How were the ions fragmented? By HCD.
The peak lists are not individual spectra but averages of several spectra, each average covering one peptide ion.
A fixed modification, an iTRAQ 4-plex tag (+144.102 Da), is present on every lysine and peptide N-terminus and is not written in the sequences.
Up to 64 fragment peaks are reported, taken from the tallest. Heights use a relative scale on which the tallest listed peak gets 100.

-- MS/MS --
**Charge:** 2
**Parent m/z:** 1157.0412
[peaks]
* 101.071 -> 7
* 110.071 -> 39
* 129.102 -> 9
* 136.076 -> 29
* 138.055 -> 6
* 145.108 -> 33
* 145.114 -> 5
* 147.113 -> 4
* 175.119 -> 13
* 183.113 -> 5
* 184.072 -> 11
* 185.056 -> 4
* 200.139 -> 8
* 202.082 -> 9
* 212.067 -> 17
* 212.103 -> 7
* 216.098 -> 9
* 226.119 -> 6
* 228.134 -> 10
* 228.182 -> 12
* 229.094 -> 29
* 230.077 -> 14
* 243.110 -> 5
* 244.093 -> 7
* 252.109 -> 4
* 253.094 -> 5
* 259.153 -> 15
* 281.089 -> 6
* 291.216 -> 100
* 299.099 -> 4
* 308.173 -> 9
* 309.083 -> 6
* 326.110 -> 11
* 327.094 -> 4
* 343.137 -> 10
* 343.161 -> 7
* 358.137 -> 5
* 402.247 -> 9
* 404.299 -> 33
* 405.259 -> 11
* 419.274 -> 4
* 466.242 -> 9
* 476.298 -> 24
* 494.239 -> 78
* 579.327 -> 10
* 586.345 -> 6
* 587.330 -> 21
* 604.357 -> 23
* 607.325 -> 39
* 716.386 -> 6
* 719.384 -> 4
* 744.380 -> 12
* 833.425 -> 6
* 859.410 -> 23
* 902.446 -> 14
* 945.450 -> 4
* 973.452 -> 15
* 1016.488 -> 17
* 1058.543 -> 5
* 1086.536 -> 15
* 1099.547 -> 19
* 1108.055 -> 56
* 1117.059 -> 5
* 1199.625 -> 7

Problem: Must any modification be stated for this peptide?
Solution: Yes. Mods: phosphorylation on S11.

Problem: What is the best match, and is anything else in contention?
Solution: YGEIHDNLLNS[Phospho]NDQGQK
P(correct): 0.99

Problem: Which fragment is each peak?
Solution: [(101.071, "Q immonium"), (110.071, "H immonium"), (136.076, "Y immonium"), (145.108, "cleaved tag"), (200.139, "internal NL-CO"), (202.082, "internal DN-CO"), (216.098, "internal DQ-CO"), (228.134, "internal NL"), (230.077, "internal DN"), (244.093, "internal DQ"), (253.094, "internal HD"), (291.216, "y1"), (308.173, "b1"), (343.161, "internal DNL"), (358.137, "internal NDQ"), (402.247, "y2-NH3"), (419.274, "y2"), (466.242, "a3"), (476.298, "y3"), (494.239, "b3"), (579.327, "a4"), (586.345, "y4-H2O"), (587.330, "y4-NH3"), (604.357, "y4"), (607.325, "b4"), (716.386, "a5"), (719.384, "y5"), (744.380, "b5"), (833.425, "y6"), (859.410, "b6"), (902.446, "y7-H3PO4"), (945.450, "a7"), (973.452, "b7"), (1016.488, "y8-H3PO4"), (1058.543, "a8"), (1086.536, "b8"), (1108.055, "parent-H3PO4++"), (1199.625, "b9")]

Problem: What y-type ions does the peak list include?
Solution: y1, y2, y3, y4, y5 and y6.

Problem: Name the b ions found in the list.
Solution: b1, b3, b4, b5, b6, b7, b8 and b9.

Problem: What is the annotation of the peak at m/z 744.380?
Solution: The ion observed at m/z 744.380 is b5. It represents the first 5 residues (YGEIH), charge 1+.